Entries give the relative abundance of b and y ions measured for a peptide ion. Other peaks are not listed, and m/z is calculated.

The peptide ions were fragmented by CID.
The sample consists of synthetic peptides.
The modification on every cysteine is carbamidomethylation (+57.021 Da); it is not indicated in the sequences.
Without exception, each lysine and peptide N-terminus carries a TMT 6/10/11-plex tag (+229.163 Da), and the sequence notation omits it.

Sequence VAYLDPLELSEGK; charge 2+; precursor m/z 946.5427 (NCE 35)
	[329.2386 70] [b1+]
	[376.2757 20] [y1+]
	[400.2757 110] [b2+]
	[433.2972 90] [y2+]
	[562.3398 40] [y3+]
	[563.3391 160] [b3+]
	[649.3718 100] [y4+]
	[676.4232 120] [b4+]
	[762.4559 110] [y5+]
	[791.4501 999] [b5+]
	[891.4985 50] [y6+]
	[1001.5869 20] [b7+]
	[1004.5825 10] [y7+]
	[1101.6353 989] [y8+]
	[1130.6295 70] [b8+]
	[1216.6622 150] [y9+]
	[1243.7135 40] [b9+]
	[1329.7463 80] [y10+]
	[1330.7456 50] [b10+]
	[1459.7882 30] [b11+]
	[1492.8097 50] [y11+]
	[1563.8468 70] [y12+]

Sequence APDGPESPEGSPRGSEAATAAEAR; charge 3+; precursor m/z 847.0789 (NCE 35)
	[246.1561 20] [y2+]
	[301.2073 80] [b1+]
	[513.2870 360] [b3+]
	[570.3085 30] [b4+]
	[643.8260 20] [y13++]
	[715.8528 190] [y15++]
	[753.8729 30] [b13++]
	[760.3948 60] [y8+]
	[782.3837 10] [b14++]
	[796.4039 90] [b6+]
	[825.8997 50] [b15++]
	[828.9005 60] [y17++]
	[872.4164 130] [y18++]
	[883.4359 30] [b7+]
	[889.4374 20] [y9+]
	[890.4210 30] [b16++]
	[925.9395 20] [b17++]
	[936.9377 20] [y19++]
	[985.4641 30] [y20++]
	[1011.9819 20] [b19++]
	[1013.9749 999] [y21++]
	[1033.4908 50] [y11+]
	[1047.5005 20] [b20++]
	[1071.4883 40] [y22++]
	[1083.0190 60] [b21++]
	[1109.5312 80] [b9+]
	[1120.0148 410] [y23++]
	[1147.5404 300] [b22++]
	[1183.0590 50] [b23++]
	[1253.5847 20] [b11+]

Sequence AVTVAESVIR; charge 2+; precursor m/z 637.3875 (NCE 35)
	[288.2030 40] [y2+]
	[301.2073 480] [b1+]
	[302.1767 50] [y5++]
	[387.2714 30] [y3+]
	[400.2757 380] [b2+]
	[474.3035 999] [y4+]
	[501.3234 320] [b3+]
	[600.3918 490] [b4+]
	[603.3461 80] [y5+]
	[671.4290 440] [b5+]
	[674.3832 280] [y6+]
	[773.4516 280] [y7+]
	[800.4716 819] [b6+]
	[874.4993 719] [y8+]
	[887.5035 330] [b7+]
	[973.5677 549] [y9+]
	[986.5720 170] [b8+]
	[1099.6560 230] [b9+]

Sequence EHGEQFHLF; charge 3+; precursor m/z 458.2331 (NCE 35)
	[166.0863 109] [y1+]
	[248.6395 109] [b2++]
	[277.1502 36] [b3++]
	[279.1703 273] [y2+]
	[341.6715 127] [b4++]
	[346.1818 18] [y5++]
	[359.2128 109] [b1+]
	[405.7008 109] [b5++]
	[416.2292 36] [y3+]
	[439.2138 55] [y7++]
	[479.2350 91] [b6++]
	[496.2717 109] [b2+]
	[547.7645 999] [b7++]
	[563.2977 36] [y4+]
	[604.3065 91] [b8++]
	[682.3358 18] [b4+]
	[691.3562 55] [y5+]
	[877.4203 36] [y7+]
	[957.4628 55] [b6+]

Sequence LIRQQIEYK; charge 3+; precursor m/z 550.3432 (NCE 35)
	[188.6415 30] [y1++]
	[270.1732 30] [y2++]
	[306.7234 250] [b3++]
	[343.2543 220] [b1+]
	[370.7527 180] [b4++]
	[376.2757 460] [y1+]
	[434.7820 340] [b5++]
	[455.2658 60] [y5++]
	[456.3383 400] [b2+]
	[491.3240 160] [b6++]
	[519.2951 10] [y6++]
	[539.3391 999] [y2+]
	[555.8453 250] [b7++]
	[597.3456 100] [y7++]
	[612.4395 150] [b3+]
	[637.3770 220] [b8++]
	[653.8876 400] [y8++]
	[668.3817 959] [y3+]
	[740.4980 50] [b4+]
	[781.4657 340] [y4+]
	[868.5566 40] [b5+]
	[909.5243 60] [y5+]
	[981.6407 40] [b6+]
	[1037.5829 80] [y6+]
	[1110.6832 80] [b7+]
	[1273.7466 40] [b8+]

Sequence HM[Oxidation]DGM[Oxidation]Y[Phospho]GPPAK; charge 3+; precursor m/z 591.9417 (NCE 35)
	[272.6864 90] [y3++]
	[315.1494 10] [b3++]
	[321.2128 699] [y4++]
	[343.6601 60] [b4++]
	[349.7236 50] [y5++]
	[367.2291 40] [b1+]
	[376.2757 230] [y1+]
	[417.1778 150] [b5++]
	[447.3128 120] [y2+]
	[471.2384 30] [y6++]
	[514.2645 50] [b2+]
	[538.6926 539] [b6++]
	[544.3656 699] [y3+]
	[567.2034 999] [b7++]
	[573.2668 340] [y8++]
	[615.7297 140] [b8++]
	[629.2914 200] [b3+]
	[641.4184 450] [y4+]
	[664.2561 30] [b9++]
	[686.3129 110] [b4+]
	[698.4398 230] [y5+]
	[699.7747 120] [b10++]
	[704.2980 30] [y10++]
	[833.3483 40] [b5+]
	[941.4695 70] [y6+]
	[1076.3779 20] [b6+]
	[1133.3994 190] [b7+]

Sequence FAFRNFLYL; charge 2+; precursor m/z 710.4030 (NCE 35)
	[295.1652 91] [y2+]
	[376.2263 91] [b4++]
	[377.2386 91] [b1+]
	[433.2477 291] [b5++]
	[448.2757 91] [b2+]
	[506.7820 254] [b6++]
	[555.3177 36] [y4+]
	[563.3240 490] [b7++]
	[595.3442 91] [b3+]
	[644.8557 999] [b8++]
	[751.4453 36] [b4+]
	[825.4617 36] [y6+]
	[865.4882 36] [b5+]
	[972.5302 91] [y7+]
	[1012.5566 36] [b6+]
	[1043.5673 200] [y8+]
	[1125.6406 182] [b7+]
	[1288.7040 18] [b8+]

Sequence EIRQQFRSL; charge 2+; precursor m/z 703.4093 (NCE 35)
	[359.2128 341] [b1+]
	[375.2350 35] [y3+]
	[378.7319 24] [b4++]
	[442.7612 35] [b5++]
	[467.7645 165] [y7++]
	[472.2969 94] [b2+]
	[516.2954 82] [b6++]
	[522.3035 59] [y4+]
	[524.3065 999] [y8++]
	[594.3459 505] [b7++]
	[628.3979 212] [b3+]
	[637.8620 940] [b8++]
	[650.3621 106] [y5+]
	[756.4565 47] [b4+]
	[778.4206 212] [y6+]
	[884.5151 59] [b5+]
	[934.5217 47] [y7+]
	[1031.5835 141] [b6+]
	[1047.6058 235] [y8+]
	[1187.6847 12] [b7+]